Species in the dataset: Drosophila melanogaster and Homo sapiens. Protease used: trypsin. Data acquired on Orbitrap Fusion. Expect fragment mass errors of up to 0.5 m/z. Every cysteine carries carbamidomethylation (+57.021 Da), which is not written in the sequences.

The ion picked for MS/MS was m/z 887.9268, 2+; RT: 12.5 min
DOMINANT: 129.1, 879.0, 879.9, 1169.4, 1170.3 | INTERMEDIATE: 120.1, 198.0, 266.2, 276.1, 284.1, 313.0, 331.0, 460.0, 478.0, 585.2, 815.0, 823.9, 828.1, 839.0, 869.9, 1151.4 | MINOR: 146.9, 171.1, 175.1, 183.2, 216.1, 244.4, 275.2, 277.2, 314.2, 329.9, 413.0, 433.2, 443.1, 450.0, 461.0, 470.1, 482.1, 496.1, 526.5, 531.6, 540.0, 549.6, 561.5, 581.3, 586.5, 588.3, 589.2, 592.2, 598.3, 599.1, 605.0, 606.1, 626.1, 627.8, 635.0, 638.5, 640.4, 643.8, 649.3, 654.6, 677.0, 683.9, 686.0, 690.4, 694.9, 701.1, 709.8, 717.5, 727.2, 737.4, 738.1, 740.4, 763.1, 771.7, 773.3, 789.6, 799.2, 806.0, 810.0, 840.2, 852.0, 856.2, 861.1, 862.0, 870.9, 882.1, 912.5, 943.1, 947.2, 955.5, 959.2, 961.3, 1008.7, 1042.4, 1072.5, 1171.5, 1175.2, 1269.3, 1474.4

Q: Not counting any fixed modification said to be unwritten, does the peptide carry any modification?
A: No, nothing to report.

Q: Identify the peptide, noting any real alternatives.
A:
  QSDFKPIMTEQGEHK 99%

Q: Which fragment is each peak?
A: precursor-H2O 2+ 879.0; y10 1169.4; y1-H2O 129.1; y10 M+1 1170.3; b14 2+ or y14-H2O 2+ 815.0; b3 331.0; imm. F 120.1; b4 478.0; b4-H2O 460.0; y10-H2O 1151.4; b2-H2O 198.0; y2 284.1; y7 828.1; y2-H2O 266.2; y10 2+ 585.2; b3-H2O 313.0; y14 2+ 823.9; b5 606.1; y9 1072.5; a4 450.0; b5-H2O 588.3; y4 470.1; y6 727.2; b2 216.1; y8 959.2; y1 146.9; b7-NH3 799.2; y3 413.0; b13-NH3 1474.4

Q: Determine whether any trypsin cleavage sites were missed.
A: None.

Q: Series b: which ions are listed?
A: b2, b3, b4 and b5.